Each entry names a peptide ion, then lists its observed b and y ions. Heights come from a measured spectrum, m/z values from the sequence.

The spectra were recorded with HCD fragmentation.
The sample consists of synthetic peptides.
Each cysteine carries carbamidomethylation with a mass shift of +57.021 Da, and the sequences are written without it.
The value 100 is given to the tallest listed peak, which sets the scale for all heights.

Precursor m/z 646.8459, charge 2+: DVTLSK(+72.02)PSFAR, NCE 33
175.119 : 10 (y1)
215.103 : 25 (b2)
246.156 : 2 (y2)
289.158 : 1 (y5²⁺)
316.150 : 24 (b3)
389.216 : 3 (y6²⁺)
393.224 : 2 (y3)
429.234 : 3 (b4)
432.732 : 2 (y7²⁺)
480.257 : 3 (y4)
489.274 : 2 (y8²⁺)
516.266 : 3 (b5)
577.309 : 94 (y5)
716.383 : 2 (b6)
777.425 : 24 (y6)
864.457 : 100 (y7)
977.541 : 29 (y8)
1078.589 : 31 (y9)

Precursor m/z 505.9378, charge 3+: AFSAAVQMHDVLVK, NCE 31
147.113 : 100 (y1)
219.113 : 39 (b2)
246.181 : 24 (y2)
355.713 : 2 (y6²⁺)
359.265 : 9 (y3)
377.182 : 7 (b4)
458.334 : 9 (y4)
534.797 : 6 (y9²⁺)
570.316 : 18 (y10²⁺)
573.361 : 6 (y5)
579.274 : 3 (b11²⁺)
605.834 : 7 (y11²⁺)
649.350 : 28 (y12²⁺)
675.346 : 1 (b7)
685.350 : 8 (b13²⁺)
710.420 : 2 (y6)
722.884 : 4 (y13²⁺)
841.460 : 23 (y7)
969.519 : 28 (y8)
1068.587 : 2 (y9)
1139.624 : 2 (y10)
1210.661 : 1 (y11)

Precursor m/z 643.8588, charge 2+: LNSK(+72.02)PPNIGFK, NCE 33
147.113 : 6 (y1)
228.134 : 13 (b2)
294.181 : 2 (y2)
315.166 : 6 (b3)
351.203 : 4 (y3)
386.721 : 4 (y7²⁺)
464.287 : 2 (y4)
486.779 : 2 (y8²⁺)
497.272 : 3 (b9²⁺)
515.282 : 1 (b4)
578.330 : 3 (y5)
612.335 : 1 (b5)
675.382 : 11 (y6)
772.435 : 100 (y7)
972.551 : 8 (y8)
1059.583 : 7 (y9)

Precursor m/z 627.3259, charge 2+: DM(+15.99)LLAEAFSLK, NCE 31
147.113 : 22 (y1)
260.197 : 14 (y2)
263.070 : 100 (b2)
347.229 : 8 (y3)
376.154 : 46 (b3)
489.238 : 13 (b4)
565.334 : 3 (y5)
689.317 : 3 (b6)
694.377 : 13 (y6)
765.414 : 89 (y7)
878.498 : 23 (y8)
991.582 : 15 (y9)
994.455 : 8 (b9)

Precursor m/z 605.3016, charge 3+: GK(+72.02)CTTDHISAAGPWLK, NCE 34
147.113 : 40 (y1)
258.145 : 82 (b2)
260.197 : 28 (y2)
418.175 : 9 (b3)
436.682 : 6 (b7²⁺)
536.740 : 2 (b9²⁺)
540.303 : 13 (y10²⁺)
543.329 : 20 (y4)
597.817 : 7 (y11²⁺)
600.350 : 30 (y5)
636.288 : 3 (b12²⁺)
648.341 : 13 (y12²⁺)
671.388 : 24 (y6)
698.865 : 22 (y13²⁺)
742.425 : 22 (y7)
829.457 : 100 (y8)
834.396 : 4 (b15²⁺)
872.357 : 8 (b7)
942.541 : 45 (y9)
1072.473 : 15 (b9)
1079.600 : 14 (y10)
1143.510 : 2 (b10)
1194.627 : 8 (y11)
1271.568 : 3 (b12)
1295.674 : 8 (y12)

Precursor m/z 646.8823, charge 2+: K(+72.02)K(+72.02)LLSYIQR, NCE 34
175.119 : 17 (y1)
303.178 : 5 (y2)
314.207 : 4 (b4²⁺)
401.239 : 30 (b2)
416.262 : 4 (y3)
514.324 : 20 (b3)
579.325 : 8 (y4)
627.408 : 1 (b4)
666.357 : 37 (y5)
714.440 : 1 (b5)
779.441 : 52 (y6)
892.525 : 100 (y7)
1092.641 : 24 (y8)

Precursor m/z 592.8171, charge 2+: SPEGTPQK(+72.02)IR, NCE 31
175.119 : 25 (y1)
185.092 : 41 (b2)
288.203 : 8 (y2)
314.135 : 18 (b3)
357.219 : 19 (y5²⁺)
371.156 : 6 (b4)
407.743 : 3 (y6²⁺)
449.219 : 1 (b8²⁺)
472.204 : 11 (b5)
488.319 : 8 (y3)
500.775 : 1 (y8²⁺)
549.301 : 35 (y9²⁺)
569.257 : 1 (b6)
616.378 : 3 (y4)
713.430 : 100 (y5)
814.478 : 11 (y6)
871.500 : 51 (y7)
1000.542 : 21 (y8)
1010.515 : 1 (b9)
1097.595 : 1 (y9)

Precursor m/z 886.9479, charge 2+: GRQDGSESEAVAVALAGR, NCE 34
175.119 : 33 (y1)
214.130 : 21 (b2)
232.140 : 9 (y2)
303.178 : 12 (y3)
342.188 : 4 (b3)
416.262 : 9 (y4)
457.215 : 100 (b4)
473.697 : 5 (b9²⁺)
487.299 : 22 (y5)
509.215 : 13 (b10²⁺)
514.237 : 44 (b5)
558.749 : 11 (b11²⁺)
586.367 : 9 (y6)
594.268 : 22 (b12²⁺)
643.802 : 13 (b13²⁺)
657.404 : 24 (y7)
679.321 : 3 (b14²⁺)
730.311 : 15 (b7)
756.473 : 11 (y8)
771.381 : 4 (b16²⁺)
827.510 : 25 (y9)
858.437 : 5 (y17²⁺)
946.386 : 11 (b9)
956.552 : 11 (y10)
1017.423 : 12 (b10)
1043.584 : 41 (y11)
1116.492 : 12 (b11)
1172.627 : 13 (y12)
1187.529 : 19 (b12)
1259.659 : 16 (y13)
1286.597 : 13 (b13)
1316.680 : 93 (y14)
1357.634 : 14 (b14)
1431.707 : 20 (y15)
1470.718 : 9 (b15)
1541.755 : 8 (b16)
1559.766 : 20 (y16)
1598.777 : 8 (b17)

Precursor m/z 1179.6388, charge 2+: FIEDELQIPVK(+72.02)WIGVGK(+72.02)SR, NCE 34
175.119 : 7 (y1)
261.160 : 8 (b2)
262.151 : 2 (y2)
390.202 : 4 (b3)
505.229 : 5 (b4)
519.289 : 11 (y4)
634.272 : 8 (b5)
675.378 : 15 (y6)
747.356 : 5 (b6)
788.462 : 7 (y7)
875.415 : 5 (b7)
974.542 : 11 (y8)
988.499 : 2 (b8)
1174.658 : 6 (y9)
1273.726 : 2 (y10)
1370.779 : 100 (y11)
1483.863 : 10 (y12)
1611.922 : 7 (y13)
1725.006 : 1 (y14)

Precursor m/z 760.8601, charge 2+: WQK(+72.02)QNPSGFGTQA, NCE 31
218.114 : 100 (y2)
315.145 : 57 (b2)
319.161 : 23 (y3)
376.183 : 10 (y4)
427.711 : 2 (b6²⁺)
471.227 : 4 (b7²⁺)
499.738 : 2 (b8²⁺)
515.261 : 52 (b3)
523.251 : 11 (y5)
580.273 : 21 (y6)
601.783 : 3 (b10²⁺)
643.320 : 46 (b4)
667.305 : 11 (y7)
757.363 : 48 (b5)
764.357 : 83 (y8)
854.416 : 1 (b6)
878.400 : 12 (y9)
941.448 : 8 (b7)
998.469 : 27 (b8)
1145.537 : 20 (b9)
1206.575 : 1 (y11)
1303.607 : 11 (b11)

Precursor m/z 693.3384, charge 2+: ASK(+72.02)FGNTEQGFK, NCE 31
147.113 : 20 (y1)
159.076 : 10 (b2)
294.181 : 5 (y2)
351.203 : 20 (y3)
359.193 : 45 (b3)
412.201 : 1 (y7²⁺)
479.261 : 25 (y4)
506.261 : 4 (b4)
608.304 : 12 (y5)
614.304 : 5 (y10²⁺)
620.286 : 1 (b11²⁺)
657.820 : 1 (y11²⁺)
709.352 : 12 (y6)
778.373 : 1 (b7)
823.394 : 21 (y7)
880.416 : 96 (y8)
1027.484 : 100 (y9)
1035.474 : 1 (b9)
1092.496 : 1 (b10)
1227.600 : 7 (y10)
1314.632 : 1 (y11)

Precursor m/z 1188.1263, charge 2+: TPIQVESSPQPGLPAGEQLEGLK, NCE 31
147.113 : 18 (y1)
199.108 : 19 (b2)
260.197 : 7 (y2)
312.192 : 7 (b3)
317.218 : 14 (y3)
440.250 : 48 (b4)
446.261 : 15 (y4)
539.319 : 45 (b5)
559.345 : 10 (y5)
654.862 : 3 (y13²⁺)
668.361 : 34 (b6)
687.404 : 8 (y6)
755.393 : 12 (b7)
767.417 : 7 (y15²⁺)
816.446 : 1 (y7)
842.425 : 20 (b8)
873.468 : 21 (y8)
939.478 : 4 (b9)
944.505 : 4 (y9)
1041.557 : 100 (y10)
1067.537 : 20 (b10)
1137.602 : 1 (y22²⁺)
1154.642 : 7 (y11)
1211.663 : 13 (y12)
1308.716 : 92 (y13)
1533.827 : 60 (y15)
1620.859 : 13 (y16)
1688.849 : 3 (b17)
1707.891 : 8 (y17)
1816.908 : 5 (b18)
1836.934 : 13 (y18)
1936.002 : 9 (y19)

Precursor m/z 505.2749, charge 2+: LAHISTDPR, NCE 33
175.119 : 9 (y1)
185.128 : 1 (b2)
272.172 : 100 (y2)
322.187 : 31 (b3)
413.214 : 1 (y7²⁺)
435.271 : 8 (b4)
448.733 : 1 (y8²⁺)
488.246 : 1 (y4)
522.303 : 2 (b5)
575.278 : 4 (y5)
623.351 : 1 (b6)
688.362 : 5 (y6)
738.378 : 9 (b7)
825.421 : 1 (y7)
896.458 : 1 (y8)

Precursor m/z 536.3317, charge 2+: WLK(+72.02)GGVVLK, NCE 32
147.113 : 34 (y1)
258.181 : 1 (y5²⁺)
260.197 : 22 (y2)
300.171 : 19 (b2)
359.265 : 14 (y3)
386.750 : 6 (y7²⁺)
406.737 : 1 (b7²⁺)
443.292 : 9 (y8²⁺)
458.334 : 2 (y4)
500.287 : 16 (b3)
515.355 : 5 (y5)
557.308 : 1 (b4)
572.377 : 56 (y6)
614.330 : 1 (b5)
713.398 : 3 (b6)
772.493 : 100 (y7)
812.466 : 3 (b7)
885.577 : 39 (y8)
925.551 : 1 (b8)